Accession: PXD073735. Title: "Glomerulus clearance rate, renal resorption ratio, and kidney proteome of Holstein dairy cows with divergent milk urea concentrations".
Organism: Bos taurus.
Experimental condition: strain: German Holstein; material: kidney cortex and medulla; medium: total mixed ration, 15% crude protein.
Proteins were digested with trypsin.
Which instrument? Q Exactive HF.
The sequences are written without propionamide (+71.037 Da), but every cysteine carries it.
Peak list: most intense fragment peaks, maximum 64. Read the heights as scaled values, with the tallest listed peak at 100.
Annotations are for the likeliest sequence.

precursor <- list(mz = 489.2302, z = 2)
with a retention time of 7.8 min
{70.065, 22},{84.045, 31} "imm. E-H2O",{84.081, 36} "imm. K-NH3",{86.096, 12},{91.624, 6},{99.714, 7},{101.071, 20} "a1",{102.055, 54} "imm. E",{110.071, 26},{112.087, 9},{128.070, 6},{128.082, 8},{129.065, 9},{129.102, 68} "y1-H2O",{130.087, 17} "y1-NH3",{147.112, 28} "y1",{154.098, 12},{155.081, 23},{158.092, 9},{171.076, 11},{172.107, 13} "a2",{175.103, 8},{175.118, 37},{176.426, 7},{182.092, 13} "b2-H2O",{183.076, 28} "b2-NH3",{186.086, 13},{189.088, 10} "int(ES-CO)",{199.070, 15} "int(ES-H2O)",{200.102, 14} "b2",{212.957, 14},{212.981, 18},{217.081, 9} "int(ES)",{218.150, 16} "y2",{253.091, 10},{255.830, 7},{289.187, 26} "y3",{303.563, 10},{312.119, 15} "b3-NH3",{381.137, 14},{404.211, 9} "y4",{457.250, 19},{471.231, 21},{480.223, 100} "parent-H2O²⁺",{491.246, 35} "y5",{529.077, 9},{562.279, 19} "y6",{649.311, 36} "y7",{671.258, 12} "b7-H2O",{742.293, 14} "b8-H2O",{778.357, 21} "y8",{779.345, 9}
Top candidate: QAESASDAAK
Confidence: secure, 99%
Chemical formula: C38H64N12O18; Share of listed intensity explained: 65%; Bonds covered: 8 of 9; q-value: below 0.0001; Protein: B-cell receptor-associated protein (BCAP31, Q5E9F1); Position in protein: 139-148; Measured neutral mass: 976.446 Da